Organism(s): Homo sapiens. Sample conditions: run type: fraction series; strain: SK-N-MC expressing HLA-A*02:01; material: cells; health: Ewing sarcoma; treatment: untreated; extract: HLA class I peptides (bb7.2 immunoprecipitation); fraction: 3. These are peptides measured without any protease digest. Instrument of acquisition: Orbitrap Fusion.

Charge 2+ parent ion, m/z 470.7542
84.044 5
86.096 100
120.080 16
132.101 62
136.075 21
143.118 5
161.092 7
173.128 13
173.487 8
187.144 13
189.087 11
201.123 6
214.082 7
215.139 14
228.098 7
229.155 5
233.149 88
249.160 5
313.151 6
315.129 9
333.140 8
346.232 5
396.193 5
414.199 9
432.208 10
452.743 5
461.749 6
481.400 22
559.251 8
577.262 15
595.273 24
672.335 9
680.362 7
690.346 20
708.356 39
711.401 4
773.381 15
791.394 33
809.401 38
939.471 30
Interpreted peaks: 132.101 [y1+], 233.149 [y2+], 346.232 [y3+], 189.087 [b2+], 333.140 [b4+], 432.208 [b5+], 595.273 [b6+], 708.356 [b7+], 809.401 [b8+], 215.139 [y2-H2O+], 228.098 [b3-H2O+], 315.129 [b4-H2O+], 414.199 [b5-H2O+], 577.262 [b6-H2O+], 690.346 [b7-H2O+], 791.394 [b8-H2O+], 161.092 [a2+], 680.362 [a7+], 461.749 [parent-H2O++], 86.096 [imm. L/I], 136.075 [imm. Y]
Peptide matches:
- TSGSVYITL: 99%
Molecular formula: C42H69N9O15 | Error: +2.7 ppm | Species: Homo sapiens | Neutral mass: 939.494 Da